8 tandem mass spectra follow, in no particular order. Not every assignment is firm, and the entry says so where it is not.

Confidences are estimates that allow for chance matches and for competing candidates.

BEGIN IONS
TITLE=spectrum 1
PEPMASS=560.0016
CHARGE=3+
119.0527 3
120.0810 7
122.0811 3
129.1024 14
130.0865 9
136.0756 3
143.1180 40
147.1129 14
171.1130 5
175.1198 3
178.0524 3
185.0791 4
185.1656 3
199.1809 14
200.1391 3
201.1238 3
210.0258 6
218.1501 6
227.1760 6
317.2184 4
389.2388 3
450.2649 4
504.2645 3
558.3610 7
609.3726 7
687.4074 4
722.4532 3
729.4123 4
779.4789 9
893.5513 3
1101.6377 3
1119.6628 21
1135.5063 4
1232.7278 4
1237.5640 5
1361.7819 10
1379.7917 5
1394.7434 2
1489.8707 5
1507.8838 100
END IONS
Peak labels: y1 +K 147.1129, y3 +IE 389.2388, y4 +D 504.2645, y6 +PK 729.4123, y8^2 +LG 450.2649, y13 1507.8838, b2 +GI 171.1130, b7 779.4789, y1-H2O 129.1024, y1-NH3 130.0865, y13-H2O 1489.8707, a2 143.1180, internal-PIRIE 609.3726, internal-PIRIEL 722.4532
Call: GIPIRIELGPKDIEK
Certainty: 0.90
Precursor error: +0.3 ppm | Cleavages seen: 6 of 14 | Organism: Saccharomyces cerevisiae

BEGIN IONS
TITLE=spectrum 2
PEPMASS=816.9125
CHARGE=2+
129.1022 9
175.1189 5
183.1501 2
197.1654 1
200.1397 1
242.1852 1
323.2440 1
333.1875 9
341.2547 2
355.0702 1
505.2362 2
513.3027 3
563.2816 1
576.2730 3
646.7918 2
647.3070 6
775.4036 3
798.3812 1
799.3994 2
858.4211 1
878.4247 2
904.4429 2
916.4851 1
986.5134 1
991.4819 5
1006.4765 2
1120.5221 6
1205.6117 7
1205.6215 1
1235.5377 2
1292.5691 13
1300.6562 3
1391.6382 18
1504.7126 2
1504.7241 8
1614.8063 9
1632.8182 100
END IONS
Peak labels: y1 +R 175.1189, y3 +AS 333.1875, y5 +GD 505.2362, y6 +A 576.2730, y7 +A 647.3070, y8 +K 775.4036, y9 +E 904.4429, y10 +S 991.4819, y11 +E 1120.5221, y12 +D 1235.5377, y13 +G 1292.5691, y13^2 646.7918, y14 +V 1391.6382, y15 +L 1504.7241, b2 +KL 242.1852, b3 +V 341.2547, b5 +GD 513.3027, b8 +ESE 858.4211, b9 +K 986.5134, b3-H2O 323.2440, precursor 1632.8182, internal-KA 200.1397
Call: KLVGDESEKAAGDASR
Certainty: 0.99
Precursor error: -0.6 ppm | Cleavages seen: 13 of 15 | Organism: Saccharomyces cerevisiae

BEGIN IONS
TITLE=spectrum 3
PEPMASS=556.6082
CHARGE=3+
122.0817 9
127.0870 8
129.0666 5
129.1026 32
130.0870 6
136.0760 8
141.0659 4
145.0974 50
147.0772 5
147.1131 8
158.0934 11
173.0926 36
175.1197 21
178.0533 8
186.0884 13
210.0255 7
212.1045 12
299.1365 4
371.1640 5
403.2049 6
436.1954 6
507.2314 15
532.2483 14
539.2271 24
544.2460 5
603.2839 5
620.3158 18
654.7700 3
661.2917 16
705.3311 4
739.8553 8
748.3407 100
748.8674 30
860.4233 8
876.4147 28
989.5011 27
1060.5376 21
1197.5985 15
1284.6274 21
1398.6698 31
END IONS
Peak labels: y1 +R 175.1197, y3 +NN 403.2049, y4 +E 532.2483, y5 +E 661.2917, y7 +KS 876.4147, y8 +L 989.5011, y9 +A 1060.5376, y10 +H 1197.5985, y11 +S 1284.6274, y12 +N 1398.6698, b2 +AT 173.0926, y1-NH3 158.0934, y13-NH3^2 739.8553, a2 145.0974, internal-PN 212.1045, internal-PNS 299.1365, internal-PNSH 436.1954, internal-PNSHA 507.2314, internal-PNSHAL 620.3158
Call: ATPNSHALKSEENNR
Certainty: 0.99
Precursor error: +0.3 ppm | Cleavages seen: 11 of 14 | Organism: Saccharomyces cerevisiae

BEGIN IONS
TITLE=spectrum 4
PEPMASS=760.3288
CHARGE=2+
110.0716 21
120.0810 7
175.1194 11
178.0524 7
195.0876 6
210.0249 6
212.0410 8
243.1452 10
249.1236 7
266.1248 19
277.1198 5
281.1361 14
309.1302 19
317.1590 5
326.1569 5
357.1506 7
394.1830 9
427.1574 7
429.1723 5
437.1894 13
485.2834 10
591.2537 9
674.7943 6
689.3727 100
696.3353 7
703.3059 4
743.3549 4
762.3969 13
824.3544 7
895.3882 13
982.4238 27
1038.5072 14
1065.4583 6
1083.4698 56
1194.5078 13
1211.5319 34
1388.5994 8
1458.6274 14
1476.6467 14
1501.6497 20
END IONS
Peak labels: -
Call: unknown

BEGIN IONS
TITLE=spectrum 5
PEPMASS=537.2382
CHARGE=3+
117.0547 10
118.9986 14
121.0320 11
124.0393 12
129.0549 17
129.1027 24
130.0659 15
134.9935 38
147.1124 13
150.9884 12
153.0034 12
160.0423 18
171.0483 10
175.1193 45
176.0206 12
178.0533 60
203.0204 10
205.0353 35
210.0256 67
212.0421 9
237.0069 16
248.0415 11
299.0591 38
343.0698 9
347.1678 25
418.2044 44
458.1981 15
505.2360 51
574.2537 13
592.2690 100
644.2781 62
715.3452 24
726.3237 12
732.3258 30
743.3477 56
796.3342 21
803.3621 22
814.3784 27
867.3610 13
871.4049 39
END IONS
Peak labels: -
Call: unidentified

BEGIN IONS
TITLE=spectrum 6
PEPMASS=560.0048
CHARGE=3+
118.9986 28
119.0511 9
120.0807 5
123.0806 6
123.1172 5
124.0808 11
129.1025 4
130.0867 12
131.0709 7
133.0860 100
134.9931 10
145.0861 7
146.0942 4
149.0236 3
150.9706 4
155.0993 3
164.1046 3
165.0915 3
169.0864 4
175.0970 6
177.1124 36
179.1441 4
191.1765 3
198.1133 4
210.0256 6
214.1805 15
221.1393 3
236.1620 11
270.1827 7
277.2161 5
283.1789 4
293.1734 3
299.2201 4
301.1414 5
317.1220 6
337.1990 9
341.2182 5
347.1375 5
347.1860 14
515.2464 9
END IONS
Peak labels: -
Call: no reliable match

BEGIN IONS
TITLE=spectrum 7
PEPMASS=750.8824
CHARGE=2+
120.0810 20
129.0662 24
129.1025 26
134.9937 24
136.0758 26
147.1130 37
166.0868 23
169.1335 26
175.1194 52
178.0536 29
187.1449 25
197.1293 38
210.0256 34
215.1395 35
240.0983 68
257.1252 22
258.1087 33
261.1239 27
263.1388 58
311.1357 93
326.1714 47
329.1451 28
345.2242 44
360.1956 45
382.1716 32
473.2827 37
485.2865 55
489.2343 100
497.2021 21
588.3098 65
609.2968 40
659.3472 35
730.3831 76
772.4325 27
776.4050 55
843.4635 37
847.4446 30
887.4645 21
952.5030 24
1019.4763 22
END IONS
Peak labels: -
Call: unknown

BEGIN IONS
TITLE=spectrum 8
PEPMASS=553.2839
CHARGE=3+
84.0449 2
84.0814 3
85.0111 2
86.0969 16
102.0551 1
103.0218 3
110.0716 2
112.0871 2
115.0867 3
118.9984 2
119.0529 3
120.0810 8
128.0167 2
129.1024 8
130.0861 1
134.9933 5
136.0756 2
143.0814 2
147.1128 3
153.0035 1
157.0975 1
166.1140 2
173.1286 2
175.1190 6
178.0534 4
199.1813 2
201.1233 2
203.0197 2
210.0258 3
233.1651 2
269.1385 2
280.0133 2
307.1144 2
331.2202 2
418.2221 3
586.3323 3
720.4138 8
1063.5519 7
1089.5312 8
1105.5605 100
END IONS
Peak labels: -
Call: unidentified

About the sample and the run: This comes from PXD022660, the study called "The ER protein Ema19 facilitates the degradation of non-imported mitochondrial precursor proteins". The study's record names Chlamydomonas reinhardtii and Saccharomyces cerevisiae. The study asks how the ER membrane protein Ema19 affects the fate of mitochondrial precursor proteins that fail to be imported in yeast. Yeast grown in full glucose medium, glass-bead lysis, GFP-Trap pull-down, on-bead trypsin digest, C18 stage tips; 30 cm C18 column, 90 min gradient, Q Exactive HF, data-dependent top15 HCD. The peptides result from digestion with trypsin. Note that the instrument was Q Exactive HF. Fragments with a clear isotope pattern were recalculated as singly charged ions.